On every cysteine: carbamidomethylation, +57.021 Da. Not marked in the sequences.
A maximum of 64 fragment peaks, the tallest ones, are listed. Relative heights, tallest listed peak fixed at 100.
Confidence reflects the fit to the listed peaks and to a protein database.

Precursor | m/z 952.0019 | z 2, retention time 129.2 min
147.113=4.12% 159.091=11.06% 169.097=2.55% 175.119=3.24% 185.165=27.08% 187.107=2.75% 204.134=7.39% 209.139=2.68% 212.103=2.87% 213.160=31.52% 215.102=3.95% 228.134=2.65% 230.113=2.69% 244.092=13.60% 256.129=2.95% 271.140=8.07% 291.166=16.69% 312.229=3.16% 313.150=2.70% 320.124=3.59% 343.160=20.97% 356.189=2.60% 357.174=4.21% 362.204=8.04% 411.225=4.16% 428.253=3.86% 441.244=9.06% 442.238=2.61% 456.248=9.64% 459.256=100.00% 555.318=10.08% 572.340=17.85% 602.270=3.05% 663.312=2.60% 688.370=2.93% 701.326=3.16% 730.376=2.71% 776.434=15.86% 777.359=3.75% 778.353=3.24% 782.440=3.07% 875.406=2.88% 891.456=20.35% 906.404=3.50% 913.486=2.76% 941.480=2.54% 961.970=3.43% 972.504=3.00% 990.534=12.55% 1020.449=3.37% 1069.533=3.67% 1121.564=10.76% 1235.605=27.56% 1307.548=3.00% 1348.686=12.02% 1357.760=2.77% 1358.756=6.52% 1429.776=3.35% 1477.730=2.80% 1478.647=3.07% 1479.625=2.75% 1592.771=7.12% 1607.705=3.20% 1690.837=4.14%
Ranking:
1. VIVDQINMVDGFLPASGK (prob. 99%)
Modified residues: none
Theoretical neutral mass: 1901.9921 Da
Error: -1.5 ppm
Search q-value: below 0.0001
Observed mass: 1901.989 Da
What each peak is: [(147.11, "y1"), (204.13, "y2"), (291.17, "y3"), (362.20, "y4"), (459.26, "y5"), (572.34, "y6"), (776.43, "y8"), (891.46, "y9"), (990.53, "y10"), (1121.56, "y11"), (1235.61, "y12"), (1348.69, "y13"), (1690.84, "y16"), (213.16, "b2"), (312.23, "b3"), (555.32, "b5"), (782.44, "b7"), (913.49, "b8"), (187.11, "y2-NH3"), (441.24, "y5-H2O"), (972.50, "y10-H2O"), (730.38, "y14-NH3(2+)"), (185.17, "a2"), (169.10, "PA internal"), (215.10, "VD internal"), (228.13, "IN internal"), (244.09, "DQ internal"), (256.13, "PAS internal"), (313.15, "PASG internal"), (320.12, "DGF internal"), (343.16, "VDQ internal"), (357.17, "DQI internal"), (456.25, "IVDQ internal")]

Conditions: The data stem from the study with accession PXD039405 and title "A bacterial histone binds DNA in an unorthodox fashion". Sample details: organism: Bdellovibrio bacteriovorus; material: cells; extract: whole cell extract; method: Q Exactive, HCD, 120 min gradient. Proteins were proteolysed with trypsin. The technique used to fragment the peptides was HCD.